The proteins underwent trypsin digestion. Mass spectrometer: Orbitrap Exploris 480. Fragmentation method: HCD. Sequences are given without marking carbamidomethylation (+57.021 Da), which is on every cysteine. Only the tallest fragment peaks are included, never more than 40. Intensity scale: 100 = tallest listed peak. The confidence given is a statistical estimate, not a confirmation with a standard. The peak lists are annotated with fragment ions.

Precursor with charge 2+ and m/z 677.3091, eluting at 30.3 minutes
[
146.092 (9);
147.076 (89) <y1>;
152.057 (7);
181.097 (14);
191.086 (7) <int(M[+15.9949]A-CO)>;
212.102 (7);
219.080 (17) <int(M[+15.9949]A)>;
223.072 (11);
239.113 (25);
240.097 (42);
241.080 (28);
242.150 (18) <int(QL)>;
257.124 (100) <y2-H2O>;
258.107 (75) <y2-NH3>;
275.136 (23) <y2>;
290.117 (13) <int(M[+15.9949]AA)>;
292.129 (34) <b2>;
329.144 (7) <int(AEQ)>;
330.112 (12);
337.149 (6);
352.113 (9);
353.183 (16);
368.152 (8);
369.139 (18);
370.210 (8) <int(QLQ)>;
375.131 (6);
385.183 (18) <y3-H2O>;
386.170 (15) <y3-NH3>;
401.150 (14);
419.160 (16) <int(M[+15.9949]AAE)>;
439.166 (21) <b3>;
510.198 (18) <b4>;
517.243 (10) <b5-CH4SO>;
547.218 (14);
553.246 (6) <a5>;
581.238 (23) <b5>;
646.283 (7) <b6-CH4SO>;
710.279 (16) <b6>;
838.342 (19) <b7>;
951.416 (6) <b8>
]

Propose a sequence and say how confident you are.
#1 YQM[+15.9949]AAEQLQQQ (99%)

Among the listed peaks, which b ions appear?
b2, b3, b4, b5, b6, b7 and b8.

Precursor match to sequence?
Theoretical m/z 677.3088; mass error +0.4 ppm.

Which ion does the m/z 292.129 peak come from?
That's b2 at m/z 292.129, in other words the first 2 residues (YQ), charge 1+.

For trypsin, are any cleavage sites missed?
Count: 0.